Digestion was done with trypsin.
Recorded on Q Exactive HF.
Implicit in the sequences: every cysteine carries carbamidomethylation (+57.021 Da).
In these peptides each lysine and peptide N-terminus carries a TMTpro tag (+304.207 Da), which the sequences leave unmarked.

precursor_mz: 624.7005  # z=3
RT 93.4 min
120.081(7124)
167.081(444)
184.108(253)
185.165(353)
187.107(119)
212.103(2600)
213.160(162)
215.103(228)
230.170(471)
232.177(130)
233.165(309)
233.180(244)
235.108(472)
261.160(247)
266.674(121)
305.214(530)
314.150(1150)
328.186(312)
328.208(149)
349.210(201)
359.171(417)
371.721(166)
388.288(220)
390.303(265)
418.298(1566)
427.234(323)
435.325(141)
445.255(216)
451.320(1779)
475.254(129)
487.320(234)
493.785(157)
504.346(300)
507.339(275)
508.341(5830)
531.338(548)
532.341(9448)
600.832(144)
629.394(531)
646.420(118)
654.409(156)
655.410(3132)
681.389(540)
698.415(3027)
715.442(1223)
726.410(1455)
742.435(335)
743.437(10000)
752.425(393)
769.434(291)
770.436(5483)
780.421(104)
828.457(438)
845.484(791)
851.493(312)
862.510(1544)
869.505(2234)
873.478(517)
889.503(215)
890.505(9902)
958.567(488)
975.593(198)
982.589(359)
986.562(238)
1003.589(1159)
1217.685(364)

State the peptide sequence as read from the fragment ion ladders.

Taking the precursor at m/z 624.7005 with its charge of 3+, we get a neutral mass of 1871.080 Da.

y series, reading in from the C-terminus, initial value water plus a proton (19.018):
y1 451.320: +432.302 = K(+304.21)
y2 508.341: +57.021 = G
y3 655.410: +147.069 = F
y4 770.436: +115.026 = D
y5 869.505: +99.069 = V
y6 982.589: +113.084 = L/I
From the last y ion to the intact peptide (MH+): 889.50 = a stretch of undetermined residues

Stepping through the b ions from the N-terminus, beginning from a proton (1.007):
b1 418.298: +417.291 = L/I with the terminal +304.21
b2 532.341: +114.043 = N
b3 629.394: +97.053 = P
b4 743.437: +114.043 = N
b5 890.505: +147.068 = F
b6 1003.589: +113.084 = L/I
b8 1217.685: +214.096 = a gap, perhaps D + V
Interval from the last b ion to the full peptide (MH+ less H2O): 636.39 = a stretch of undetermined residues

The matching peptide is LNPNFLVDFGK; 1871.080 Da is its calculated mass. The steps do not tell L from I, so the letters chosen there are not shown by the ladders.

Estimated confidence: near certain, 99%
Marked peaks: y_1 at 451.320, y_2 at 508.341, y_3 at 655.410, y_3²⁺ at 328.208, y_4 at 770.436, y_5 at 869.505, y_6 at 982.589, b_1 at 418.298, b_2 at 532.341, b_3 at 629.394, b_4 at 743.437, b_5 at 890.505, b_6 at 1003.589, b_8 at 1217.685, y_4-H2O at 752.425, y_5-H2O at 851.493, b_4-NH3 at 726.410, b_5-NH3 at 873.478, b_6-NH3 at 986.562, a_1 at 390.303, a_2 at 504.346, a_4 at 715.442, a_5 at 862.510, a_6 at 975.593, internal-NP-CO at 184.108, internal-LV-CO at 185.165, internal-VD-CO at 187.107, internal-NP at 212.103, internal-LV at 213.160, internal-VD at 215.103, internal-FL-CO at 233.165, internal-FL at 261.160, internal-LVD at 328.186, internal-PNF at 359.171, internal-FLVD at 475.254, imm(F) at 120.081, intact tag at 305.214